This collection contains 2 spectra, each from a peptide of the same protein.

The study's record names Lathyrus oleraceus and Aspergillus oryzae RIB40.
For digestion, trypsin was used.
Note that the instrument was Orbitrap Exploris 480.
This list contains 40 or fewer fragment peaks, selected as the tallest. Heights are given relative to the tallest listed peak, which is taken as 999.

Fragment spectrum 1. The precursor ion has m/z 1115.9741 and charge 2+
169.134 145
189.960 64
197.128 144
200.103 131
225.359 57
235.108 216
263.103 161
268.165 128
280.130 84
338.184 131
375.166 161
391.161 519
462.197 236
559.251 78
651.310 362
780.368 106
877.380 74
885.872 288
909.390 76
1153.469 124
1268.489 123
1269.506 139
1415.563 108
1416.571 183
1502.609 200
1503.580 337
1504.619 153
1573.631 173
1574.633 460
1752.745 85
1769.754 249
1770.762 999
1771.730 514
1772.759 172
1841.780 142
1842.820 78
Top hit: DFQAPVASFDDEEEPSEYR
Confidence: very high, 99%
Annotated peaks: 235.108: a2, 263.103: b2, 268.165: int. APV, 338.184: y2, 391.161: b3, 462.197: b4, 559.251: b5, 651.310: y5, 909.390: y7, 1153.469: y9, 1268.489: y10, 1415.563: y11, 1416.571: y11 13C, 1502.609: y12, 1573.631: y13, 1752.745: y15-NH3, 1769.754: y15

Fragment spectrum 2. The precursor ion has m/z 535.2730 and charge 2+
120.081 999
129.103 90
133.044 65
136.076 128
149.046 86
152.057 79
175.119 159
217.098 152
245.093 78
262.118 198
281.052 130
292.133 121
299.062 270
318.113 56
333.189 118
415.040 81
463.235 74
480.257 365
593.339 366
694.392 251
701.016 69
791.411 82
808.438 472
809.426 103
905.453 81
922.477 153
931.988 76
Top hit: FNNTLFSAR
Confidence: very high, 99%
Annotated peaks: 120.081: imm F, 175.119: y1, 245.093: b2-NH3, 262.118: b2, 333.189: y3, 463.235: y4-NH3, 480.257: y4, 593.339: y5, 694.392: y6, 791.411: y7-NH3, 808.438: y7, 905.453: y8-NH3, 922.477: y8

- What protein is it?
  homogentisate 1,2-dioxygenase (AO090003000210, Q2ULZ3, Aspergillus oryzae).

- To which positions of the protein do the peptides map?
  DFQAPVASFDDEEEPSEYR (233-251), FNNTLFSAR (256-264).

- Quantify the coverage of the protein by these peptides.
  covered=28; length=449 residues; coverage=6%